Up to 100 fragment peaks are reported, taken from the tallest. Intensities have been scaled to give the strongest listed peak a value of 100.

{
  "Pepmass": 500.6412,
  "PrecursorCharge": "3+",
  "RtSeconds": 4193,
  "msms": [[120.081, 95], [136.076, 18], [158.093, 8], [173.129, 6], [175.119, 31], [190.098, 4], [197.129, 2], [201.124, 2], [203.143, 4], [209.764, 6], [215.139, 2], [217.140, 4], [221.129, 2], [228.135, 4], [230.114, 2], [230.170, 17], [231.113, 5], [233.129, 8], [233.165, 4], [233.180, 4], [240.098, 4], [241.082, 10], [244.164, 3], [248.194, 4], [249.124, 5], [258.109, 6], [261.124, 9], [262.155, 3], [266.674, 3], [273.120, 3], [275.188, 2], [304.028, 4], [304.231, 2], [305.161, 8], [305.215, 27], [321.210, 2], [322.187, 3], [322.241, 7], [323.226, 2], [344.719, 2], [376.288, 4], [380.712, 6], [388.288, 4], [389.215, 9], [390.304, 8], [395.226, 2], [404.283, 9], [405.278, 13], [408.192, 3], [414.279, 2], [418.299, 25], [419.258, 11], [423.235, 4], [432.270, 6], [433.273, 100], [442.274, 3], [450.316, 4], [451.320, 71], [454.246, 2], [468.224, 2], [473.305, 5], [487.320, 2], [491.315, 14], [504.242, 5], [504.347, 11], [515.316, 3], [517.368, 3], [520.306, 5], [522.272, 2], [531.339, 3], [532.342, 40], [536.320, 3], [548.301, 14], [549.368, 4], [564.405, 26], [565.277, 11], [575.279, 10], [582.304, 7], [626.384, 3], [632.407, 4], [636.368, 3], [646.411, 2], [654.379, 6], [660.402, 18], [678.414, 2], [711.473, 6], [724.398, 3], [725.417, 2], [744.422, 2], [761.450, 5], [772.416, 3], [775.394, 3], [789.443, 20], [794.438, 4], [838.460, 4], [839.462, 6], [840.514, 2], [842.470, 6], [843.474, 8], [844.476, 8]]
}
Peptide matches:
  [+304.2071]-QVQEFLK[+304.2071] 0.99
Chemical formula: C57[13C]14H116N12[15N]4O18; Error: +0.9 ppm; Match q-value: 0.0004; Protein match: Protein disulfide-isomerase A4 (Pdia4, P38659); Residues: 293-299; Organism: Rattus norvegicus; Precursor neutral mass: 1498.902 Da
Peaks accounted for: 451.320 [y1], 564.405 [y2], 711.473 [y3], 840.514 [y4], 433.273 [b1], 532.342 [b2], 660.402 [b3], 789.443 [b4], 515.316 [b2-NH3], 772.416 [b4-NH3], 405.278 [a1], 504.347 [a2], 632.407 [a3], 761.450 [a4], 228.135 [internal VQ], 230.114 [internal QE-CO], 240.098 [internal QE-H2O], 258.109 [internal QE], 504.242 [internal VQEF], 120.081 [F immonium], 305.215 [whole tag]

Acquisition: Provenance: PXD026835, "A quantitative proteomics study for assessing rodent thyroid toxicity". Sample species: Rattus norvegicus. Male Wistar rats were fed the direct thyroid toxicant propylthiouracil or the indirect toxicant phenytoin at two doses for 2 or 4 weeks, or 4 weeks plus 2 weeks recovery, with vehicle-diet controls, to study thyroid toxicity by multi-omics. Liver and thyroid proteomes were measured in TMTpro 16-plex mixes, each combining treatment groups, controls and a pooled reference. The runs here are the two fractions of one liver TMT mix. Conditions of this sample: strain: Wistar (RjHan:WI), male; material: liver; fraction: 1. The sample was digested using trypsin. Instrument: Q Exactive HF, HCD.